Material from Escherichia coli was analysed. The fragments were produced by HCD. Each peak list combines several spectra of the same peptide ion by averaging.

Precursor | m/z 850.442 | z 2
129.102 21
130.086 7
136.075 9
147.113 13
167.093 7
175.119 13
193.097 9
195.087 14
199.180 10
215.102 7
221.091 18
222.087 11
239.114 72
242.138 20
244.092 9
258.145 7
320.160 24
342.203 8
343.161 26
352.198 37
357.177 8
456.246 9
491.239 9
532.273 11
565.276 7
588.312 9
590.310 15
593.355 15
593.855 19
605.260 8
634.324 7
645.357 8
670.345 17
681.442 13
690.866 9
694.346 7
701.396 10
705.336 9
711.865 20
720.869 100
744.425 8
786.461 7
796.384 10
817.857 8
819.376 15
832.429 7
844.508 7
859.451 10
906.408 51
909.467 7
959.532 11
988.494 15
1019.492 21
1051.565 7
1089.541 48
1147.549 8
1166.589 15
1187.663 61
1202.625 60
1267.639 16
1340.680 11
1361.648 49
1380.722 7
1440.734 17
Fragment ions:
129.10 y1-H2O
130.09 y1-NH3
136.08 Y immonium
147.11 y1
193.10 a2
221.09 b2
258.15 y2-NH3
320.16 b3
491.24 b9-H2O²⁺
588.31 y5
634.32 y11²⁺
690.87 y12²⁺
701.40 y6
1051.57 y9
1166.59 y10
1267.64 y11
1380.72 y12
Proposed peptide: GYVLTN(+0.98)NHVINQAQK 90%; or GYVLTNN(+0.98)HVINQAQK 5%
Cleavages seen: 8 of 14
Organism: Escherichia coli